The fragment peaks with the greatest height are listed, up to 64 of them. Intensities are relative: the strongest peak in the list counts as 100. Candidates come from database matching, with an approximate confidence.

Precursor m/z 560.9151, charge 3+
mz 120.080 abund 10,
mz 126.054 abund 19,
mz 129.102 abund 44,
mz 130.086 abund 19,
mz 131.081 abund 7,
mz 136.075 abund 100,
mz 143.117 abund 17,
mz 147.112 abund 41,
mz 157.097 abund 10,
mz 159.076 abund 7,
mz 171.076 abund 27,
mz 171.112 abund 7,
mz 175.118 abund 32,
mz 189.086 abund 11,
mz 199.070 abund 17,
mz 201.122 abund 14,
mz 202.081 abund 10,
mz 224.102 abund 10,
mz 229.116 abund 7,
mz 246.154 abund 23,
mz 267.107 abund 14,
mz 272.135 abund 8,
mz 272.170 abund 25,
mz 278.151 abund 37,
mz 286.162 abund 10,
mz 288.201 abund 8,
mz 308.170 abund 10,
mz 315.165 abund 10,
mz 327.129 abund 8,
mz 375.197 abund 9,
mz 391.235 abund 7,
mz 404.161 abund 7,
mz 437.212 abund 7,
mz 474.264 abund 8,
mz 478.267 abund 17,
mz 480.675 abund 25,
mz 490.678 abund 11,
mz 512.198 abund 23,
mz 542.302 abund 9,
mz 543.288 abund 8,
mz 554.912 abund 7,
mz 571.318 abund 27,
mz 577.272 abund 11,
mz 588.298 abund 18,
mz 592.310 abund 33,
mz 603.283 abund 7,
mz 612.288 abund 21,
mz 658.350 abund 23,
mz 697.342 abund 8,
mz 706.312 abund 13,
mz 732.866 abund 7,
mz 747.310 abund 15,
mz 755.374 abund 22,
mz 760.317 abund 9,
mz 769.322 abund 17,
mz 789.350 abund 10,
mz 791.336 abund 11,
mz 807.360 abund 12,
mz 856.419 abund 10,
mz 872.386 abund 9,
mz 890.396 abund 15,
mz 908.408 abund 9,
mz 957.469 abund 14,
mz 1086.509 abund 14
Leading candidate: VGTGEPVETDSPVEAR, carrying a calcium ion in place of two protons (+37.947 Da) at an undetermined site
Est. probability: 90%
From protein: Titin (Ttn, A2ASS6)
Protein positions: 14959-14974
Peak identities: 129.102 (a2), 175.118 (y1), 571.318 (y5), 246.154 (y2), 512.198 (y9-H2O²⁺), 658.350 (y6), 791.336 (y15²⁺), 286.162 (y5²⁺), 315.165 (b4), 157.097 (b2), 856.419 (y8-H2O), 375.197 (y3), 474.264 (y4), 554.912 (parent-H2O³⁺)

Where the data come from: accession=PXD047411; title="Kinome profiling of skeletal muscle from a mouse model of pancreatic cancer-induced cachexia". The sample derives from Mus musculus. The peptides result from digestion with trypsin. MS2 spectra: HCD, acquired on Q Exactive HF.